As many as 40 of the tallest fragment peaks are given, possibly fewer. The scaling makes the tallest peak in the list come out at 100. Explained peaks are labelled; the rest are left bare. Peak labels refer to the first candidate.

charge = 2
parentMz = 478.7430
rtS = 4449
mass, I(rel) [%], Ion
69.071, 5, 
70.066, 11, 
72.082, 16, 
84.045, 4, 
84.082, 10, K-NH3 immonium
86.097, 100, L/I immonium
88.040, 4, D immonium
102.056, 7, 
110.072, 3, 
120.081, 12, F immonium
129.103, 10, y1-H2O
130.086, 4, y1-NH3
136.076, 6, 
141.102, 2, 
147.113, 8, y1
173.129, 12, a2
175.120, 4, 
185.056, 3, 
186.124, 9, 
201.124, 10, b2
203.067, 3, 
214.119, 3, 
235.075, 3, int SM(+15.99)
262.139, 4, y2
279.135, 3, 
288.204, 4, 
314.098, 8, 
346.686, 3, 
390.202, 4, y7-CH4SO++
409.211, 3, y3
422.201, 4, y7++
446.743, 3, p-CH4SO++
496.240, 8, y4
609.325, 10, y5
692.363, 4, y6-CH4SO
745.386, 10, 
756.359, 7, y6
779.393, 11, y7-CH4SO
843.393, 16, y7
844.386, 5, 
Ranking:
1) ISM(+15.99)LSFDK (prob. 99%)
Modified residues: oxidation on M3; Calculated mass: 955.4685 Da; Error: +3.1 ppm; Share of listed intensity explained: 70%; Bonds covered: 7 of 7; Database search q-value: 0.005; Source protein: Deadenylation-dependent mRNA-decapping factor PAT1 (PAT1, P25644); Organism: Saccharomyces cerevisiae; Observed mass: 955.471 Da; Residues whose order the peaks leave open: none

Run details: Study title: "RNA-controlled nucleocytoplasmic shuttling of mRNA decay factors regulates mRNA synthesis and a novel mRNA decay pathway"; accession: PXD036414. Sample origin: Saccharomyces cerevisiae. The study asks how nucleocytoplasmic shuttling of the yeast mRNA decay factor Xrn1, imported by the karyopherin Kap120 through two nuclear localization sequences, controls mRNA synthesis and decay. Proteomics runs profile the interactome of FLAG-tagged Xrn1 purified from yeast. Recorded for this sample: treatment: anti-FLAG pull-down (bait Xrn1-FLAG); extract: SDS-PAGE in-gel tryptic digest. The digestion used trypsin. The instrument was Q Exactive, and the fragmentation method was HCD.